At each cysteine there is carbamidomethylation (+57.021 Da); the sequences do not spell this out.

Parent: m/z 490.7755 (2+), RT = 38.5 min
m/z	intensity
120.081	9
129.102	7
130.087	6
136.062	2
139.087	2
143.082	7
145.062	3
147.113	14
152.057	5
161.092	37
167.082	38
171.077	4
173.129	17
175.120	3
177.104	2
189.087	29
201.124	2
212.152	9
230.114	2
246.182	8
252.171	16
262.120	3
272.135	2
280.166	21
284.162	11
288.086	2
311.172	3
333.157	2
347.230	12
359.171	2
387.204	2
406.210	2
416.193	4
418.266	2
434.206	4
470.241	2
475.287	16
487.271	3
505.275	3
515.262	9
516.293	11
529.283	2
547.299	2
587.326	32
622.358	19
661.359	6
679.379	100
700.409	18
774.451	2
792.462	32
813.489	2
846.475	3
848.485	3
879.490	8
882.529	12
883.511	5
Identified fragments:
- 147.113: y1
- 246.182: y2
- 347.230: y3
- 418.266: y4
- 475.287: y5
- 622.358: y6
- 679.379: y7
- 792.462: y8
- 879.490: y9
- 189.087: b2
- 129.102: y1-H2O
- 130.087: y1-NH3
- 774.451: y8-H2O
- 171.077: b2-H2O
- 284.162: b3-H2O
- 161.092: a2
- 173.129: SI-CO internal
- 201.124: SI internal
- 230.114: GAT internal
- 262.120: GFG internal
- 333.157: GFGA internal
- 120.081: imm F
Top candidate: TSIGFGATVK (confident, 99%)
Modifications: none
Bonds covered: 9 of 9
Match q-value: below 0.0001
Protein: ATP-dependent Clp protease ATP-binding subunit ClpX (clpX, Q9L7X5)
Location: 266-275
Taxon: Brucella abortus
Order not shown by the fragments: none

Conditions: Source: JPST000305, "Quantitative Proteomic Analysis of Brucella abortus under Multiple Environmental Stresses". This sample is of Brucella abortus origin. Conditions of this sample: strain: 104-M; material: cells. Proteolysis: trypsin. The instrument was Q Exactive.